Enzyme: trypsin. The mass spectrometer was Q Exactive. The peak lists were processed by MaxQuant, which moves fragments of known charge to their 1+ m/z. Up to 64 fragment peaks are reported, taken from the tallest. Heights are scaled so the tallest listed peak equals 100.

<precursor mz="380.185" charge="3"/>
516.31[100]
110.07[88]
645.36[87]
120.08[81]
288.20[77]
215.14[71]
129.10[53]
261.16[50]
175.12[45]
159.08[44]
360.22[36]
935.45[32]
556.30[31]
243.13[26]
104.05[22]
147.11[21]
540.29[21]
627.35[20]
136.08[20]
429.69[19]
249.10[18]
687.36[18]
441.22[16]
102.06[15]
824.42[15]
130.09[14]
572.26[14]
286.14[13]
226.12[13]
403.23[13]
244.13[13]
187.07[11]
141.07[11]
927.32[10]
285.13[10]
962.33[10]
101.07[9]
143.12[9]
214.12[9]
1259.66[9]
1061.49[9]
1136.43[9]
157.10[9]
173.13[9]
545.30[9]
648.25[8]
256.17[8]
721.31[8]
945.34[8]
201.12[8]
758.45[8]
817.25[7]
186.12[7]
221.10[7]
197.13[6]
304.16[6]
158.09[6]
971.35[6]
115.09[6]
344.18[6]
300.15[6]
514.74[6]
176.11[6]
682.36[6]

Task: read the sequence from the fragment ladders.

Precursor at m/z 380.185 and 3+, hence neutral mass 1137.533 Da.

y ladder, read from the C-terminal end, beginning with water plus a proton (19.018):
y1 175.12: +156.10 = R
y2 288.20: +113.08 = L/I
y3 403.23: +115.03 = D
y4 540.29: +137.06 = H
y5 687.36: +147.07 = F
y6 824.42: +137.06 = H
Last y ion to whole peptide (MH+): 314.12 = a gap (could be Q + W, in either order)

These singly charged ions give only part of the sequence: [gap 314.12]HFHDLR. Read L as L or I.

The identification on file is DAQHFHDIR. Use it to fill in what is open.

314.12 Da is DAQ, whose residues add up to 314.123.
The whole peptide comes to 1137.532 Da, against 1137.533 measured.

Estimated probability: 99%
Peak labels:
y1	175.12
y2	288.20
y3	403.23
y4	540.29
y5	687.36
y5^2+	344.18
y6	824.42
b2	187.07
y1-NH3	158.09
y7-NH3	935.45
a2	159.08
imm. Q	101.07
imm. H	110.07
imm. F	120.08